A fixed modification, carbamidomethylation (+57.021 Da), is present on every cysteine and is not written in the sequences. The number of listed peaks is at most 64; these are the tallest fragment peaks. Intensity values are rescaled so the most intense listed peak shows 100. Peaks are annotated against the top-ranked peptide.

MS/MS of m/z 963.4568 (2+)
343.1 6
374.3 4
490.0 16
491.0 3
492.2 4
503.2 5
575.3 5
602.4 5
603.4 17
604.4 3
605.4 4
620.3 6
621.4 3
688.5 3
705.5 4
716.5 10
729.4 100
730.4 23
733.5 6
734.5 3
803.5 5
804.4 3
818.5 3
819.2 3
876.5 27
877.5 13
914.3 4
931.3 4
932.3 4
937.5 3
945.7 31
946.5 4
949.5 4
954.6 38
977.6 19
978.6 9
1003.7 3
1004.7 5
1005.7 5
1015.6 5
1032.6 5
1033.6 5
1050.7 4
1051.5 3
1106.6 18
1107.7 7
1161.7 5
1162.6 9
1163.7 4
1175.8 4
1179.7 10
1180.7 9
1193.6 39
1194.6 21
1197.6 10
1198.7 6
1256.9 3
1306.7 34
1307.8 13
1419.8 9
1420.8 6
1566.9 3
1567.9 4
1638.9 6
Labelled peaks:
y6: 729.4
y10: 1193.6
p-H2O++: 954.6
y11: 1306.7
y7: 876.5
y6 13C: 730.4
y10 13C: 1194.6
y8: 977.6
y9: 1106.6
b5-NH3: 603.4
y11 13C: 1307.8
y7 13C: 877.5
b10-H2O: 1179.7
b6-NH3: 716.5
b10: 1197.6
b10-H2O 13C: 1180.7
y12: 1419.8
y8 13C: 978.6
y9 13C: 1107.7
b5: 620.3
b6: 733.5
y12 13C: 1420.8
b3-NH3: 343.1
b10 13C: 1198.7
b7-NH3: 803.5
b9-H2O: 1032.6
y4: 503.2
b5-H2O: 602.4
b8: 949.5
b9: 1050.7
y3: 374.3
a6: 705.5
b9 13C: 1051.5
b5-NH3 13C: 604.4
b5 13C: 621.4
y13: 1566.9
b7-NH3 13C: 804.4
b6 13C: 734.5
Possible sequences:
1) QCAFILSETFPEEAQR (99%)
Modifications: only the fixed ones
Calculated monoisotopic mass: 1924.8989 Da
Mass error: +0.1 ppm
Bonds covered: 10 of 15
Measured neutral mass: 1924.899 Da

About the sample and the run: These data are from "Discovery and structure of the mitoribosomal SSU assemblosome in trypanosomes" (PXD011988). The sample was taken from Trypanosoma brucei brucei TREU927. Affinity-purified small subunit assembly intermediate of the Trypanosoma brucei mitochondrial ribosome was analysed by LC-MS/MS to inventory mitoribosomal proteins and maturation factors. The inventory supported a cryo-EM structure. No comparison groups are designed. Reduction (TCEP), alkylation (iodoacetamide), Lys-C and trypsin digestion, Sep-Pak tC18 cleanup; LC-MS/MS on LTQ Orbitrap Elite, 120,000 resolution MS1, ion trap fragmentation. Recorded for this sample: strain: TREU927; material: affinity-purified mitoribosomal small subunit assembly intermediate. Digestion enzyme: trypsin. Spectra were acquired on LTQ Orbitrap Elite. MS2 resolution: low (0.5 m/z tolerance).